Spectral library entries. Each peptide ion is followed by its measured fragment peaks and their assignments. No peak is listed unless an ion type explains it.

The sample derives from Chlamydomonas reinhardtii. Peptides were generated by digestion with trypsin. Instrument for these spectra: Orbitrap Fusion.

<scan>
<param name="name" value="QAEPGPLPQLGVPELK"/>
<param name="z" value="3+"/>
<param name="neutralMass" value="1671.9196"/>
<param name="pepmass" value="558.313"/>
<peak_mz>129.102 130.086 147.113 155.081 183.075 200.102 226.118 227.102 252.135 260.196 311.134 329.145 339.202 340.188 365.217 465.207 466.198 483.218 486.292 490.792 495.292 585.361 642.380 675.346 693.356 755.461 866.491 918.468 980.576</peak_mz>
<h>9 7 18 8 5 5 73 24 8 30 7 17 7 10 22 15 5 38 100 21 9 6 32 16 27 45 18 6 22</h>
<label>"y1-H2O" "y1-NH3" "y1" "internal PG" "b2-NH3" "b2" "internal PQ" "internal EP" "internal PGP" "y2" "b3-H2O" "b3" "internal LPQ" "internal PEL" "internal PGPL" "b5-H2O" "b5-NH3" "b5" "y4" "y9++" "internal PQLGV" "y5" "y6" "b7-H2O" "b7" "y7" "y8-NH3" "b9" "y9"</label>
</scan>
Match probability: 99%

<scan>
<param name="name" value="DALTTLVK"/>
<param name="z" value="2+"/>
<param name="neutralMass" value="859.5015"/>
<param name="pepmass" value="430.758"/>
<peak_mz>147.113 159.076 187.071 246.181 460.312 561.360 674.444</peak_mz>
<h>20 100 26 33 26 69 68</h>
<label>"y1" "a2" "b2" "y2" "y4" "y5" "y6"</label>
</scan>
Match probability: 99%

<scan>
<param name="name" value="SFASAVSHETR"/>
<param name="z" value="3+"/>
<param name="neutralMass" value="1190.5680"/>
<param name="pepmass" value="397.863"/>
<peak_mz>120.081 159.076 207.113 235.107 271.638 276.166 315.153 364.687 400.206 405.209 443.721 479.240 542.268 629.300 728.368</peak_mz>
<h>21 8 100 13 7 10 20 5 6 11 9 18 10 51 14</h>
<label>"imm. F" "internal AS" "a2" "b2" "y4++" "y2" "y5++" "y6++" "y7++" "y3" "y8++" "y9++" "y4" "y5" "y6"</label>
</scan>
Match probability: 99%